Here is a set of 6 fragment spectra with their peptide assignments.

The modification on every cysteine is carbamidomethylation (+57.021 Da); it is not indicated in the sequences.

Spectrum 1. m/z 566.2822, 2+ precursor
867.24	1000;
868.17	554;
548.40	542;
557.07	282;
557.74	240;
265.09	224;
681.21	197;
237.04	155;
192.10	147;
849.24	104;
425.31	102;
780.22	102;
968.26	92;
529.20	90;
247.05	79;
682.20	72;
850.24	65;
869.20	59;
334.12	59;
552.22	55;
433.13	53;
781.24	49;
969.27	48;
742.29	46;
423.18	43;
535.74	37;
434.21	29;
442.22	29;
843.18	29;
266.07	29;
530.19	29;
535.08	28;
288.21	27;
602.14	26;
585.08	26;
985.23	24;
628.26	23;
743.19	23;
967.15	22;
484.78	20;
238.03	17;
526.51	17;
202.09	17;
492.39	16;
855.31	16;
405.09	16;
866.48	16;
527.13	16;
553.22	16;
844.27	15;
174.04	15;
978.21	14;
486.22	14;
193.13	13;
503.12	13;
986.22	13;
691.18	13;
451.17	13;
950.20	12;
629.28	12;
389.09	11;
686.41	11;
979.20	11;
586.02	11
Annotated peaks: 423.18 (y3 +YLK), 681.21 (y5 +EE), 780.22 (y6 +V), 867.24 (y7 +S), 968.26 (y8 +T), 484.78 (y8^2), 265.09 (b2 +YT), 985.23 (b8), 535.08 (y4-NH3), 849.24 (y7-H2O), 425.31 (y7-H2O^2), 247.05 (b2-H2O), 334.12 (b3-H2O), 433.13 (b4-H2O), 237.04 (a2), 557.07 (precursor-H2O^2), 682.20 (y5+i), 781.24 (y6+i), 868.17 (y7+i), 969.27 (y8+i), 986.22 (b8+i)
Candidate: YTSVEEYLK
Confidence in the match: high, 99%
Close rivals: none close
Formula: C52H78N10O18
Monoisotopic mass: 1130.5496 Da
Precursor error: +0.3 ppm

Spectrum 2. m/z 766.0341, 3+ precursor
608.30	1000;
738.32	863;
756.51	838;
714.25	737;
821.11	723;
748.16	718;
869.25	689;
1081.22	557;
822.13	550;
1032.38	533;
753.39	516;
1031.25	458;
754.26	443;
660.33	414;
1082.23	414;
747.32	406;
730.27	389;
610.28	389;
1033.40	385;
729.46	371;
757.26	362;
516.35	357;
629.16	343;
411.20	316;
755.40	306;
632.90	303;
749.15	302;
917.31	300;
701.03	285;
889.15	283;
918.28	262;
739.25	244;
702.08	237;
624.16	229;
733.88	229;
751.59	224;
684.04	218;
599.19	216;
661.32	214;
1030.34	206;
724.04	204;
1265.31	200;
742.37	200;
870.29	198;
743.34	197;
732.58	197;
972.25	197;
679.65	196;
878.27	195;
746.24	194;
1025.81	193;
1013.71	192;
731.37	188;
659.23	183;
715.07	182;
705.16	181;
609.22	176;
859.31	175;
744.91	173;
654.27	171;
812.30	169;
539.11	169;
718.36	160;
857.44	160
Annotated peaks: 724.04 (y6), 821.11 (y7 +P), 411.20 (y7^2), 1031.25 (y9 +PL), 608.30 (y11^2 +PS), 714.25 (y13^2 +PD), 1013.71 (y18^2), 869.25 (b7), 1081.22 (b9 +PD), 1265.31 (b11 +PS), 632.90 (b11^2), 738.32 (b13^2 +PL), 599.19 (y11-H2O^2), 705.16 (y13-H2O^2), 624.16 (b11-H2O^2 or b5-NH3), 870.29 (b7+i), 1082.23 (b9+i)
Candidate: NRPWSIDPDPSPLPPYSDDK
Confidence in the match: fairly high, 90%
Close rivals: none close
Formula: C103H150N26O34
Monoisotopic mass: 2295.0808 Da
Precursor error: -0.1 ppm

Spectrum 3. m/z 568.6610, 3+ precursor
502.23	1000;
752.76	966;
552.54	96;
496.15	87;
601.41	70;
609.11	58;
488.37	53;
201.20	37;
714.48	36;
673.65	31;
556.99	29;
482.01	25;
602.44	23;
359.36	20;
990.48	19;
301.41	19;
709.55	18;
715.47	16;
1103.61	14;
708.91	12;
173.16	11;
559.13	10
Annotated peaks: 359.36 (y3 +AIR), 488.37 (y4 +E), 601.41 (y5 +L), 714.48 (y6 +I), 752.76 (y13^2), 502.23 (y13^3), 201.20 (b2 +AE), 990.48 (b9), 496.15 (b9^2), 1103.61 (b10 +I), 552.54 (b10^2), 609.11 (b11^2 +L), 673.65 (b12^2 +E), 602.44 (y5+i), 715.47 (y6+i)
Candidate: AEPELLHSLILEAIR
Confidence in the match: fairly high, 90%
Close rivals: none close
Formula: C77H130N20O23
Monoisotopic mass: 1702.9618 Da
Precursor error: -0.4 ppm

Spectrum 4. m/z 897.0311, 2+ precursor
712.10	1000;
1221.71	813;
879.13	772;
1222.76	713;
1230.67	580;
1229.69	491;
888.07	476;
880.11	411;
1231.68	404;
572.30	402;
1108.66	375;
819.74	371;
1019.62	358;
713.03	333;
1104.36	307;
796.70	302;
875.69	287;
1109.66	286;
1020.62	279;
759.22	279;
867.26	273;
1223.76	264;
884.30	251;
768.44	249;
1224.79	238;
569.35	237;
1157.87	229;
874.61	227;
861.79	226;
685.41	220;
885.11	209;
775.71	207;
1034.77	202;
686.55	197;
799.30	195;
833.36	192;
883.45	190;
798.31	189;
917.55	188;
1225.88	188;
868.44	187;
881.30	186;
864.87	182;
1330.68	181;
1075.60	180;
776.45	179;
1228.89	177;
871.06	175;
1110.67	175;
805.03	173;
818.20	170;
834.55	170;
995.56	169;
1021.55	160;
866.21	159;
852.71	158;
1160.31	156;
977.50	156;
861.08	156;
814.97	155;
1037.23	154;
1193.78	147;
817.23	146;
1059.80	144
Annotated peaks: 572.30 (y5), 685.41 (y6 +L), 798.31 (y7 +I), 861.79 (y15^2), 569.35 (b5), 995.56 (b9), 1108.66 (b10 +I), 1221.71 (b11 +L), 977.50 (b9-H2O), 888.07 (precursor-H2O^2), 1109.66 (b10+i), 1222.76 (b11+i)
Candidate: AERPDLLTVILPQSLK
Confidence in the match: fairly high, 90%
Close rivals: none close
Formula: C81H141N21O24
Monoisotopic mass: 1792.0458 Da
Precursor error: +1.0 ppm

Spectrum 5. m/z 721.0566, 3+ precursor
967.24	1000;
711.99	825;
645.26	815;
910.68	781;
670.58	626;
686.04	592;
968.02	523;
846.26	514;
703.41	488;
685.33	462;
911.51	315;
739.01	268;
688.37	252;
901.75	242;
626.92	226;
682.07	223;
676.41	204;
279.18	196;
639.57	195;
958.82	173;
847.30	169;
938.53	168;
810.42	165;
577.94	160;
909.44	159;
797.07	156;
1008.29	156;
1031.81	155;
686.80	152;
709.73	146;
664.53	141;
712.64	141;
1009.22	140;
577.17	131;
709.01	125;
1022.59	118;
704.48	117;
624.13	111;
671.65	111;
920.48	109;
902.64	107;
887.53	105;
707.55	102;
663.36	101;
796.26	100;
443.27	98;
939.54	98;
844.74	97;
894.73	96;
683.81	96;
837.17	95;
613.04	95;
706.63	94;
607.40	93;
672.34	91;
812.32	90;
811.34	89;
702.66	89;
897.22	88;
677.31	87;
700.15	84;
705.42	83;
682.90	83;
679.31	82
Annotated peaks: 810.42 (y6), 909.44 (y7 +V), 670.58 (y11^2), 739.01 (y12^2 +H), 846.26 (y14^2 +VD), 910.68 (y15^2 +E), 967.24 (y16^2 +L), 645.26 (y16^3), 1031.81 (y17^2 +E), 685.33 (b6), 577.17 (b10^2), 626.92 (b11^2 +V), 676.41 (b12^2 +V), 607.40 (y5-NH3 or y15^3), 811.34 (y6+i)
Candidate: VELEVDHPPHVVWQIHVK
Confidence in the match: high, 99%
Close rivals: none close
Formula: C101H153N27O26
Monoisotopic mass: 2160.1480 Da
Precursor error: -0.0 ppm

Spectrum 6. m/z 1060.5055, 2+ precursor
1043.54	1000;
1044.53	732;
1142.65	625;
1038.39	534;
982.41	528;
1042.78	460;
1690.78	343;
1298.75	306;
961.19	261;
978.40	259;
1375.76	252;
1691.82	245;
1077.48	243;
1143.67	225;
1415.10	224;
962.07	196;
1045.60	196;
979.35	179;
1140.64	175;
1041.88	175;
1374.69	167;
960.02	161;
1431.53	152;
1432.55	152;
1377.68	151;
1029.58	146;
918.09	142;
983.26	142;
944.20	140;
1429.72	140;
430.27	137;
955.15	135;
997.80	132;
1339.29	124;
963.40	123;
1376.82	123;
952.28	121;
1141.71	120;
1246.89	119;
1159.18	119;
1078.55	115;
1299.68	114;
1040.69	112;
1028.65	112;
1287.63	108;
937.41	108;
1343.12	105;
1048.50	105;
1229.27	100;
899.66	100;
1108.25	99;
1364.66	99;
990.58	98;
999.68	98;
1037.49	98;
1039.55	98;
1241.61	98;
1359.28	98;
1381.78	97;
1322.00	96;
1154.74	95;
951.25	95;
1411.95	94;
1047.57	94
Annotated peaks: 430.27 (y4), 1043.54 (y10), 1142.65 (y11 +V), 1241.61 (y12 +V), 1298.75 (y13 +G), 1429.72 (y14 +M), 978.40 (b9), 1077.48 (b10 +V), 1690.78 (b16), 979.35 (b9+i), 1044.53 (y10+i), 1078.55 (b10+i), 1143.67 (y11+i), 1299.68 (y13+i), 1691.82 (b16+i)
Candidate: GSDMWNMGVVPFNAALPTGR
Confidence in the match: fairly high, 90%
Close rivals: none close
Formula: C93H142N26O27S2
Monoisotopic mass: 2118.9979 Da
Precursor error: -0.7 ppm

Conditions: Organism(s): Ceratopteris richardii. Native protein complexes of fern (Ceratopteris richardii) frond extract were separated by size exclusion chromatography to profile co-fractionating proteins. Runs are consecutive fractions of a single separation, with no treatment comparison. The digest was prepared with trypsin. The spectra were recorded on Orbitrap Fusion. Fragment masses are of low resolution, good to about 0.5 m/z.